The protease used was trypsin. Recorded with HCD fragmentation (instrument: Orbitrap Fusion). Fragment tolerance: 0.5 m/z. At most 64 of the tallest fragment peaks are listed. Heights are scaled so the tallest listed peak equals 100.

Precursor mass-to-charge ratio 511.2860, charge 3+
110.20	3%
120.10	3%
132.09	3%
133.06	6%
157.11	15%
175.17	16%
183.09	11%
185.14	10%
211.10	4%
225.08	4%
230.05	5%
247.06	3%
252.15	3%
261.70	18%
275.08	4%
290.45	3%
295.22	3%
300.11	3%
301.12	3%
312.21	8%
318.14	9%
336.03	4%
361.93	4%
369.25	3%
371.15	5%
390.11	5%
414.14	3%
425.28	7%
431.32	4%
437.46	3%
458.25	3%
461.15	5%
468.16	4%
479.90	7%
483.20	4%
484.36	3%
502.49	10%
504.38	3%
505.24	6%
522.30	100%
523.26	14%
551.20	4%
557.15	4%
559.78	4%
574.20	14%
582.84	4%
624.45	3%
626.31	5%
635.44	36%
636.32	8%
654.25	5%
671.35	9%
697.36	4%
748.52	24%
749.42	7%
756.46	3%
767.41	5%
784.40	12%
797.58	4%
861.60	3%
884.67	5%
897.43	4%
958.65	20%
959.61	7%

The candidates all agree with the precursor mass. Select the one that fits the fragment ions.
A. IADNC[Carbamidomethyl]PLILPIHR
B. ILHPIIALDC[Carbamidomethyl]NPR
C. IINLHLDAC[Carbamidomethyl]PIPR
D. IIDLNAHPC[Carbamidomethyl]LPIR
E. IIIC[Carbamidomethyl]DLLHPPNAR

Answer: A, IADNC[Carbamidomethyl]PLILPIHR. Ion types: b and y; matched: 20 for A, 6 for B, 2 for C, 3 for D and 1 for E.

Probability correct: 0.99
Explained peaks: y1 at 175.17 | y2 at 312.21 | y3 at 425.28 | y4 at 522.30 | y4^2+ at 261.70 | y5 at 635.44 | y5^2+ at 318.14 | y6 at 748.52 | y7 at 861.60 | y7^2+ at 431.32 | y8 at 958.65 | y8^2+ at 479.90 | b2 at 185.14 | b3 at 300.11 | b4 at 414.14 | b5 at 574.20 | b6 at 671.35 | b7 at 784.40 | b8 at 897.43 | y2-17 at 295.22 | y4-18 at 504.38 | b7-17 at 767.41 | y1-18 or a2 at 157.11 | H immonium at 110.20 | y4 iso1 at 523.26 | y5 iso1 at 636.32 | y6 iso1 at 749.42 | y8 iso1 at 959.61